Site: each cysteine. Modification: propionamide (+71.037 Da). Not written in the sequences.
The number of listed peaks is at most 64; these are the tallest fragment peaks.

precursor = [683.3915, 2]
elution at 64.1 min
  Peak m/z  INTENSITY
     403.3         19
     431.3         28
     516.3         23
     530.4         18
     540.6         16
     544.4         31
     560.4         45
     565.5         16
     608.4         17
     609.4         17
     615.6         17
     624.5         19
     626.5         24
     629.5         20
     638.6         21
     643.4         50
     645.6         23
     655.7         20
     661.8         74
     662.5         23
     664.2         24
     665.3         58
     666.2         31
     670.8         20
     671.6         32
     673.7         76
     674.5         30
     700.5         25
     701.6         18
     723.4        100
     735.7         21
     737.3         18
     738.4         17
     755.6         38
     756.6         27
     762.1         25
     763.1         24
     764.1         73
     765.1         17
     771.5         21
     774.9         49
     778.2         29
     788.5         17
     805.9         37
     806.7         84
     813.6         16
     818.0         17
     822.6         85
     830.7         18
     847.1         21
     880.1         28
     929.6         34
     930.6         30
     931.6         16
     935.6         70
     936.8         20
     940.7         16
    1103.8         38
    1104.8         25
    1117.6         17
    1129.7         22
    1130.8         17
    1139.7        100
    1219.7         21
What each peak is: 560.4: y5 | 723.4: y6 | 822.6: y7 | 935.6: y8 | 1139.7: y10 | 431.3: b4 | 544.4: b5 | 643.4: b6 | 1219.7: b11 | 788.5: b7-H2O | 516.3: a5
Candidate peptides:
1. IIGFLVYGDQIK (prob. 0.99)
Formula: C66H104N14O17
Monoisotopic mass: 1364.7704 Da
Error: -1.4 ppm
Order taken from the database: G3-F4, G8-I11

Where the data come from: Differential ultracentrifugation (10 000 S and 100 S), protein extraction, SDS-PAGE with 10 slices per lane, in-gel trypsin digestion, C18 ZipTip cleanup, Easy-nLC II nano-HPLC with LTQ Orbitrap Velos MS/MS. The sample: run type: fraction series; organism: Methanosaeta and Candidatus Velamenicoccus archaeovorus (enrichment culture); material: cells; medium: methanogenic medium with limonene as carbon source; extract: 10 000 S pellet (10kS cells); fraction: gel slice 10. Digestion enzyme: trypsin. Instrument and fragmentation method: LTQ Orbitrap Velos, CID. Low-resolution MS/MS; allow 0.5 m/z on fragment masses.